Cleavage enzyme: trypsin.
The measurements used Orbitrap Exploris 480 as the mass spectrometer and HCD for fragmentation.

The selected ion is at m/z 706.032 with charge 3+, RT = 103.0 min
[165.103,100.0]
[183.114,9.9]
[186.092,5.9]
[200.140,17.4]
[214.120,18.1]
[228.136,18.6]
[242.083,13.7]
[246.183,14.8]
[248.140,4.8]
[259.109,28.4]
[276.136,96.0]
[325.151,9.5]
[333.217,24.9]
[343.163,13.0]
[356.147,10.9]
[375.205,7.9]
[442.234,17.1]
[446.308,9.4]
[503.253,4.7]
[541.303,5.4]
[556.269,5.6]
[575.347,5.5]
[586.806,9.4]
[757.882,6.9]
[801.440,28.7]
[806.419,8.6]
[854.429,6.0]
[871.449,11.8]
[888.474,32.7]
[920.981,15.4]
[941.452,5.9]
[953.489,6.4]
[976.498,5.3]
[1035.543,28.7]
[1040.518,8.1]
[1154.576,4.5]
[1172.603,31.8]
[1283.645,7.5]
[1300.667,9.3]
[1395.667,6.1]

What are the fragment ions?
y2 (246.183), y3 (333.217), y5 (575.347), y7 (801.440), y8 (888.474), y9 (1035.543), y10 (1172.603), y10++ (586.806), y11 (1300.667), y13++ (757.882), y15++ (871.449), y16++ (920.981), b2 (276.136), b3 (375.205), y11-NH3 (1283.645), b2-NH3 (259.109), b12-NH3 (1395.667), a2 (248.140), QV-CO internal (200.140), VN internal (214.120), QV internal (228.136), NLD internal (343.163), PEE internal (356.147), VNLD internal (442.234), PEEIS internal (556.269)

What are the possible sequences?
#1 FQVNLDVQHFSPEEISVK 99%

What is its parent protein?
Heat shock protein 20.8 (Hsp20.8A, Q9GN07), residues 75 to 92; number of other genes with the same peptide: 1.

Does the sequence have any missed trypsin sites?
Missed sites: 0.

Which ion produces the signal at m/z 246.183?
m/z 246.183 is labelled y2, which refers to the last 2 residues (VK), charge 1+.